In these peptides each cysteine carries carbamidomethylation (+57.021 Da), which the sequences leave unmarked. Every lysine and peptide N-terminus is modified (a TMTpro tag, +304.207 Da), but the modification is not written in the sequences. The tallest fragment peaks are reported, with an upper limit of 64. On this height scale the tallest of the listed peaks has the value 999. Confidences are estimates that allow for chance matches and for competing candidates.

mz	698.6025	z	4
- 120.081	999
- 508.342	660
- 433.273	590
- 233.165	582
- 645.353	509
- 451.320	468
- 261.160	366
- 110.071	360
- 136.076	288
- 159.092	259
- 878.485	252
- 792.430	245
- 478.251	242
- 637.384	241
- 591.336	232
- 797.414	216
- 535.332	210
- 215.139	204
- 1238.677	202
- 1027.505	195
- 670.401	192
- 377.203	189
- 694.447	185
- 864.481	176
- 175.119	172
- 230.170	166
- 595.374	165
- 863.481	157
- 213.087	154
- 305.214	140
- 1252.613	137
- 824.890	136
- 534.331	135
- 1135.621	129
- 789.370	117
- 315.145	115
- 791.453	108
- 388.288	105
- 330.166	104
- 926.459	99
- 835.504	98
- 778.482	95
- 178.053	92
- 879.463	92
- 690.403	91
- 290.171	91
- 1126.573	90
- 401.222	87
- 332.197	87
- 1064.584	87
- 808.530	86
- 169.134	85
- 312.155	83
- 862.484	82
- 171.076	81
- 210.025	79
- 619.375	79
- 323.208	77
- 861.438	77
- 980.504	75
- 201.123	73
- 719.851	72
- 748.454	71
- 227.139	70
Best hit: QPDFSTSGQWQVVTECEGK (99%)
Formula: C109[13C]14H189N27[15N]4O40S
Theoretical neutral mass: 2790.3780 Da
Precursor error: +1.0 ppm
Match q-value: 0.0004
Protein match: Flavin-containing monooxygenase 5 (Fmo5, P97872)
Protein positions: 117-135
Order taken from the database: P2-D3, F4-T6, S7-Q9, W10-V12
Peak identities: {"120.081": "imm F", "159.092": "imm W", "201.123": "VT internal", "213.087": "PD internal", "305.214": "cleaved tag", "312.155": "VTE-H2O internal", "315.145": "QW internal", "330.166": "VTE internal", "433.273": "b1", "451.320": "y1", "508.342": "y2", "619.375": "y3-H2O", "637.384": "y3", "645.353": "b3", "797.414": "y4", "861.438": "b5-H2O", "926.459": "y5", "980.504": "b6", "1027.505": "y6", "1126.573": "y7", "1252.613": "b9"}

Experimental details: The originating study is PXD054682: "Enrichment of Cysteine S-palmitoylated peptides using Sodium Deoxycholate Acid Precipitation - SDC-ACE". Species in the dataset: Acyrthosiphon pisum and Mus musculus. Conditions of this sample: material: tissue membrane protein fraction (pooled TMT mix of six tissues); tmt channels: kidney, heart, brain, liver, brown adipose tissue, white adipose tissue (2 replicates each), tissue mixture; extract: SDC-ACE enriched de-palmitoylated peptides; method: TMTpro labelling, high pH RP fractionation, Orbitrap Exploris 480, HCD; fraction: high pH fraction 04. Digestion: trypsin. Peptides were fragmented with HCD.